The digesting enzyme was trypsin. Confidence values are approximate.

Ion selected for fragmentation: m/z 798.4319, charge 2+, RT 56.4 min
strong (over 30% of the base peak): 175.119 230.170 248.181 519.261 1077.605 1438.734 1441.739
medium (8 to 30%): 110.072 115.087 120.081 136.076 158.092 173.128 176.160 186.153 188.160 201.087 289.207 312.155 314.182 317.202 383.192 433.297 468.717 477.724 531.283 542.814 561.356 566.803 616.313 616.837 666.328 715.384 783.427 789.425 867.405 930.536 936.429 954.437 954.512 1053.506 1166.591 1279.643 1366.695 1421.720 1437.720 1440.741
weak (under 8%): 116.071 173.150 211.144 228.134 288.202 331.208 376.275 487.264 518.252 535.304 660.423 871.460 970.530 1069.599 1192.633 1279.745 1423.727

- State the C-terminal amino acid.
  Arginine, R.

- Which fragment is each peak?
  y1 +R: 175.119
y3 +GV: 331.208
y9: 930.536
y10 +F: 1077.605
y11 +D: 1192.633
b1 +[+229.1629]-S: 317.202
b3 +SD: 519.261
b4 +F: 666.328
b6 +SN: 867.405
b7 +S: 954.437
b8 +V: 1053.506
b9 +L: 1166.591
y1-NH3: 158.092
y3-NH3: 314.182
b7-H2O: 936.429
a1: 289.207
prec-H2O++: 789.425
F immonium: 120.081
tag ion: 230.170

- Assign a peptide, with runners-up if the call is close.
  [+229.1629]-SSDFSNSVLVGVR (confidence 99%)

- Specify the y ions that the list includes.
  y1, y3, y9, y10 and y11.

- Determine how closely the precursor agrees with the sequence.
  The error is -1.6 ppm relative to the theoretical m/z of 798.4332.